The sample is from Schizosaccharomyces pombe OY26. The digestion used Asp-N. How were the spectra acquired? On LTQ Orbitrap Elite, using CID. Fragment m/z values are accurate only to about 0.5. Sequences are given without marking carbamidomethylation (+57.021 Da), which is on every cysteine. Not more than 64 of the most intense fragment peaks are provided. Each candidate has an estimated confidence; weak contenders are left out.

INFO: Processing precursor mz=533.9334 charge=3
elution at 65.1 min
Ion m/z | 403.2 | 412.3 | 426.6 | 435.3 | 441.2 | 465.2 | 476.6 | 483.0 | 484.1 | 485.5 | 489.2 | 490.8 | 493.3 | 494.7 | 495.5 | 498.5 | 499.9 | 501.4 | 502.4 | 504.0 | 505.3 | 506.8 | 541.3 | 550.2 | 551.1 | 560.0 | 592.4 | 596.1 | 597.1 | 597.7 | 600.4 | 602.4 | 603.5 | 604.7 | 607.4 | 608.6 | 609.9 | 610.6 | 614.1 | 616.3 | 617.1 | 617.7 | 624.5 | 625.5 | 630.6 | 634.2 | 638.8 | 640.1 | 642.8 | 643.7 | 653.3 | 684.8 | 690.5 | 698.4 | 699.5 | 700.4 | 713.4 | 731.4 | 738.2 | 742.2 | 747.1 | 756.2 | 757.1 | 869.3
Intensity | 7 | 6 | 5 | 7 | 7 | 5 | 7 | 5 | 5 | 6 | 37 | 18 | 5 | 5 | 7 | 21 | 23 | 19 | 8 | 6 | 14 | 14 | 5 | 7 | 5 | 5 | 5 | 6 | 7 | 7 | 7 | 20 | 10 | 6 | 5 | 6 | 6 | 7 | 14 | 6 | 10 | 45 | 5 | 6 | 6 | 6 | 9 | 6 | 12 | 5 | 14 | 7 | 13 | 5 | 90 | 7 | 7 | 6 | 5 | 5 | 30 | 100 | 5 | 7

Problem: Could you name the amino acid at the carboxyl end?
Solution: It is alanine (A).

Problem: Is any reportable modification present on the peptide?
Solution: Nope.

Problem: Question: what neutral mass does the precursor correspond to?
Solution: That works out to 1598.778 Da: (m/z − 1.00728) × 3.

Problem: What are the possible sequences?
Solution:
  DASHLESEETGKLIA | secure, 99%

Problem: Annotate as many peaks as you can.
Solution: {"y5": 501.4, "y6": 602.4, "y7": 731.4, "b6": 653.3, "b8": 869.3, "b9++": 499.9, "b12++": 642.8, "b13++": 699.5, "b14++": 756.2, "b9-H2O++": 490.8, "b13-H2O++": 690.5, "b14-H2O++": 747.1, "y5 13C": 502.4, "y6 13C": 603.5}

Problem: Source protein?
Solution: Probable phosphatase C1687.21 (SPAC1687.21, O94461), residues 195 to 209.

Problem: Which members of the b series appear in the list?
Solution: b6, b8, b9, b12, b13 and b14.

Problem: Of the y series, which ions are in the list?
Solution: y5, y6 and y7.

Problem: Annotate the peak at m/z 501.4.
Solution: That peak, m/z 501.4, is y5: the last 5 residues (GKLIA), charge 1+.